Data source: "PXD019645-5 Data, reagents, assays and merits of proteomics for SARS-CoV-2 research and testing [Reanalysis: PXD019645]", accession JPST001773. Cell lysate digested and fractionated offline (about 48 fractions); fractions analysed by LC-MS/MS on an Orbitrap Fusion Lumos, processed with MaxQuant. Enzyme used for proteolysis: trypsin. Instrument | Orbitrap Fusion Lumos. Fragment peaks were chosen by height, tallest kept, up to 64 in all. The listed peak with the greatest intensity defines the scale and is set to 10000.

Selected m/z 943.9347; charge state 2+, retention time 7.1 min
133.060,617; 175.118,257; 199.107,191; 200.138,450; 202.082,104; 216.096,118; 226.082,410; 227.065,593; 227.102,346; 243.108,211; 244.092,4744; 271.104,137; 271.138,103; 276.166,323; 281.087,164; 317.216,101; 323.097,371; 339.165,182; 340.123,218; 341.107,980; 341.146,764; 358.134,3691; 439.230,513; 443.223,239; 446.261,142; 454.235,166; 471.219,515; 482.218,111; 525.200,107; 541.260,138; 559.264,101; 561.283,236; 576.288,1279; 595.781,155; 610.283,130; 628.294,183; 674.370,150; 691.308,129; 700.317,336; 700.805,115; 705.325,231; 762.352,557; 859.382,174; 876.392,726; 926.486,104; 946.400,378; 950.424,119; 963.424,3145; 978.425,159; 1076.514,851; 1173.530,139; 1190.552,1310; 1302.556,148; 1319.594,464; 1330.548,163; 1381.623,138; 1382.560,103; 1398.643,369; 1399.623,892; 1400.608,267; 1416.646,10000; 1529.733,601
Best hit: DQNLPENISNGEHYTR 0.99
Modified residues: none; Calculated mass: 1885.8555 Da; Mass error: -0.3 ppm; Explained intensity: 88%; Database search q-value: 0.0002; Observed mass: 1885.855 Da
Ions assigned:
133.060,617 "?"; 175.118,257 "y1"; 199.107,191 "internal-PE-CO"; 200.138,450 "?"; 202.082,104 "internal-SN"; 216.096,118 "a2"; 226.082,410 "b2-H2O"; 227.065,593 "b2-NH3"; 227.102,346 "internal-PE"; 243.108,211 "internal-QN"; 244.092,4744 "b2"; 271.104,137 "?"; 271.138,103 "?"; 276.166,323 "y2"; 281.087,164 "?"; 317.216,101 "?"; 323.097,371 "?"; 339.165,182 "?"; 340.123,218 "b3-H2O"; 341.107,980 "b3-NH3"; 341.146,764 "internal-PEN"; 358.134,3691 "b3"; 439.230,513 "y3"; 443.223,239 "a4"; 446.261,142 "?"; 454.235,166 "?"; 471.219,515 "b4"; 482.218,111 "y8++"; 525.200,107 "?"; 541.260,138 "internal-PENIS"; 559.264,101 "y4-NH3"; 561.283,236 "?"; 576.288,1279 "y4"; 595.781,155 "y10++"; 610.283,130 "?"; 628.294,183 "?"; 674.370,150 "?"; 691.308,129 "?"; 700.317,336 "y12-NH3++"; 700.805,115 "?"; 705.325,231 "y5"; 762.352,557 "y6"; 859.382,174 "?"; 876.392,726 "y7"; 926.486,104 "?"; 946.400,378 "y8-NH3"; 950.424,119 "?"; 963.424,3145 "y8"; 978.425,159 "?"; 1076.514,851 "y9"; 1173.530,139 "y10-NH3"; 1190.552,1310 "y10"; 1302.556,148 "y11-NH3"; 1319.594,464 "y11"; 1330.548,163 "?"; 1381.623,138 "?"; 1382.560,103 "?"; 1398.643,369 "y12-H2O"; 1399.623,892 "y12-NH3"; 1400.608,267 "?"; 1416.646,10000 "y12"; 1529.733,601 "y13"